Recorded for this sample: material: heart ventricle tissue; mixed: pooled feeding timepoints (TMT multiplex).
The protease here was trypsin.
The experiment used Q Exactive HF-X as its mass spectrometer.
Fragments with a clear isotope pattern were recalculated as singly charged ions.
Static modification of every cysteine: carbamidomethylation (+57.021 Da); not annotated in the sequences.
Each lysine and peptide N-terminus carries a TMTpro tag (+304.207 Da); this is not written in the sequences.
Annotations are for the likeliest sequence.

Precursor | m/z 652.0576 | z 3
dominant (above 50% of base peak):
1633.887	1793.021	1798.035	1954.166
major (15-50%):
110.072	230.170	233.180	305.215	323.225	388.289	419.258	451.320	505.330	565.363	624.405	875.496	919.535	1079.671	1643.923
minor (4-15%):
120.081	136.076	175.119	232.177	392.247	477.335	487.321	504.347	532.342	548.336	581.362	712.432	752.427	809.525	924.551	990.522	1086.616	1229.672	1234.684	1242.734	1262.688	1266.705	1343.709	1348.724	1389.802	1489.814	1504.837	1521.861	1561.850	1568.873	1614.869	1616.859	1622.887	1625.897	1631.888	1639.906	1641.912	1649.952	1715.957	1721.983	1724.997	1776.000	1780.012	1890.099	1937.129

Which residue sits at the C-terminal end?
That is lysine (K).

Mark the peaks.
y1 +K = 451.320, y2 +N = 565.363, y3 +F = 712.432, y4 +Y = 875.496, y5 +D = 990.522, b1 +N = 419.258, b2 +I = 532.342, b4 +KD = 1079.671, b5 +Y = 1242.734, b6 +F = 1389.802, b7++ +N = 752.427, y2-NH3 = 548.336, a2 = 504.347, parent = 1954.166, immonium F = 120.081, immonium Y = 136.076, tag ion = 305.215

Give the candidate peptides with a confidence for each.
1. NIKDYFNK (secure)

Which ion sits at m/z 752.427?
m/z 752.427 is assigned as b7++, that is, the first 7 residues (NIKDYFN), charge 2+.

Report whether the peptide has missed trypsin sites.
1 missed: after K3.

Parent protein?
LOW QUALITY PROTEIN: coiled-coil domain-containing protein 141 (CCDC141, A0A9F2N2T5), residues 268 to 275.